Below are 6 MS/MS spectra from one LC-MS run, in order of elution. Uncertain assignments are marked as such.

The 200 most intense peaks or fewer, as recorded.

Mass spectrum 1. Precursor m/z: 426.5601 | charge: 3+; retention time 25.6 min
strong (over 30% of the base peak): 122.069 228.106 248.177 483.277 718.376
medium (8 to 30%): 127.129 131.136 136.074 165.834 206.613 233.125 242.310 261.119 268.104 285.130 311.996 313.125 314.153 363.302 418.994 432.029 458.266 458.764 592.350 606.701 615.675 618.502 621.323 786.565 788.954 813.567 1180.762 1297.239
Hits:
1) [+229.1629]-GLC[+57.0215]GTAGGISR [toss-up]
Annotation:
718.38,b5
127.13,reporter
131.14,reporter

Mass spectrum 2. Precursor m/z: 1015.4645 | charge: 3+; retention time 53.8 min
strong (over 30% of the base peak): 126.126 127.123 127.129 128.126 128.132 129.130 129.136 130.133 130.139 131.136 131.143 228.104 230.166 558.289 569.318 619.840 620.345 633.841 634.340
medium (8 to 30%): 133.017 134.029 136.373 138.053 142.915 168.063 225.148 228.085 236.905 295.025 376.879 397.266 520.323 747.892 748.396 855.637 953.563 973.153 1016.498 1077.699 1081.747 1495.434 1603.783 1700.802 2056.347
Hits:
1) [+229.1629]-K[+229.1629]AYMQGEVEFEDGENGEDGAASPR [toss-up]
Annotation:
129.13,reporter
128.13,reporter
558.29,y6
130.14,reporter
131.14,reporter
130.13,reporter
126.13,reporter
127.13,reporter
129.14,reporter
131.14,reporter
127.12,reporter
128.13,reporter
633.84,b7++
569.32,b6++
748.40,b9++ M+1
747.89,b9++

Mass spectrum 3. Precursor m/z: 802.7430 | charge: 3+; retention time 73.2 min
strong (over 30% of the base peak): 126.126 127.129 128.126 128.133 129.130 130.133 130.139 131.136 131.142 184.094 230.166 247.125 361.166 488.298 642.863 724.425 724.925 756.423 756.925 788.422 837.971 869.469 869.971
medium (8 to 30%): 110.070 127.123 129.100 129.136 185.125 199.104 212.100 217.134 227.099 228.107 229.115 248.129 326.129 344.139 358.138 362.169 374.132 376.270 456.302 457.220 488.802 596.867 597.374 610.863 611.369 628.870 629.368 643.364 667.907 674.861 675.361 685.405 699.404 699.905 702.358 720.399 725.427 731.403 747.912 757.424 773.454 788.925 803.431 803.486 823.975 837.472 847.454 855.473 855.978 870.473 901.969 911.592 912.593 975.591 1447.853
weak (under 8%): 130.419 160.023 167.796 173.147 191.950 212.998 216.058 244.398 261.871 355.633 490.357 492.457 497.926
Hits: unknown

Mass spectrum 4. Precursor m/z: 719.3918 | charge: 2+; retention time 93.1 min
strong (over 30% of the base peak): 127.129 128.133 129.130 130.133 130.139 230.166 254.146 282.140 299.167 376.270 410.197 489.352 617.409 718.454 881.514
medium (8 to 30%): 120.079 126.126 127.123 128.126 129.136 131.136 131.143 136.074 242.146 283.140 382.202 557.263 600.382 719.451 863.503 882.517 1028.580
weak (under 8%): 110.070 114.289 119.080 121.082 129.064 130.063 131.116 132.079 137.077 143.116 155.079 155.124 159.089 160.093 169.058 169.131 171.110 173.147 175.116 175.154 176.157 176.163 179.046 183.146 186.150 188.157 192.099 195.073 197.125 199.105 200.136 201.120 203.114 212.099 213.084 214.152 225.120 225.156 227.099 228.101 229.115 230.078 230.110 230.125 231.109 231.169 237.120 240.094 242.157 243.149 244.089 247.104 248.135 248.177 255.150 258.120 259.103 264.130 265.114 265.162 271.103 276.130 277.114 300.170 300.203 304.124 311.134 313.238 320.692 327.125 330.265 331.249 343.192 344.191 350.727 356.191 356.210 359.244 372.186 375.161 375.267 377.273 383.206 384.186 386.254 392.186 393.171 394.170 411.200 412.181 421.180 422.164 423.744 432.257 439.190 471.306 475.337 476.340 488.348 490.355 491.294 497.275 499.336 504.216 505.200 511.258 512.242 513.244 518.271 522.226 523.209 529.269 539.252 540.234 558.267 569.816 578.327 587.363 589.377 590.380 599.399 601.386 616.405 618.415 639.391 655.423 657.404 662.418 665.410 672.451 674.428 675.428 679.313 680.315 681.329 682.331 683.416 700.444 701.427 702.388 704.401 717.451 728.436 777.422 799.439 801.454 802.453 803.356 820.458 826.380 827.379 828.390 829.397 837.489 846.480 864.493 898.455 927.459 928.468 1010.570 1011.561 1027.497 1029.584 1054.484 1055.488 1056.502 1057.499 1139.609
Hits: unidentified

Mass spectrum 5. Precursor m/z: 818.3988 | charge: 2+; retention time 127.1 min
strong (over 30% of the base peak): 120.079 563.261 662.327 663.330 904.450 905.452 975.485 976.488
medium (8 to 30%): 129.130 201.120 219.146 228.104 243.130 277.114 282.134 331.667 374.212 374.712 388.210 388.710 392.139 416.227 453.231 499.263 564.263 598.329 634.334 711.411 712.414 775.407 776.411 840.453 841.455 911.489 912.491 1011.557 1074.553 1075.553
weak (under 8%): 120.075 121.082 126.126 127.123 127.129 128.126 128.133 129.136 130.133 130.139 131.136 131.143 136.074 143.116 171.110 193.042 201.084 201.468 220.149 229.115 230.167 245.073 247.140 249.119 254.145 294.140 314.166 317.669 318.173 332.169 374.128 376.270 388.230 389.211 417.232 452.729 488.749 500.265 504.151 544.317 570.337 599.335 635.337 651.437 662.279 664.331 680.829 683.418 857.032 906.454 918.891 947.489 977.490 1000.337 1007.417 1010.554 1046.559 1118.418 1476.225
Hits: no reliable match

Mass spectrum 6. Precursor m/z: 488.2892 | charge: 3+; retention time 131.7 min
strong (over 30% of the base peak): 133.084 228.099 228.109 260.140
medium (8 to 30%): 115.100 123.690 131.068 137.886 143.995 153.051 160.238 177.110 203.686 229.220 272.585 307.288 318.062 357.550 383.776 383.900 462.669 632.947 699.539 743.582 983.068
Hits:
1) [+42.0106]-SYLIITPVSAK[+229.1629] [toss-up]
Annotation: none

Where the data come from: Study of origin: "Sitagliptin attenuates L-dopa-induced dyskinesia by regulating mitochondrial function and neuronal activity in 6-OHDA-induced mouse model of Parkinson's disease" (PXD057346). Sample source (organism): Mus musculus. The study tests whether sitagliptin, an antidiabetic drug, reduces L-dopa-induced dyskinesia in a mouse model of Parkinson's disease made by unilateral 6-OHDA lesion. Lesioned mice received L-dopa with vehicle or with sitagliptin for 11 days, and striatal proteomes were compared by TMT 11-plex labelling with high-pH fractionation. The sample: run type: fraction series; material: striatum; mixed conditions: vehicle + L-dopa and sitagliptin + L-dopa; fraction: fraction 05. Digested with trypsin. Instrument: Orbitrap Exploris 240 (fragmentation by HCD).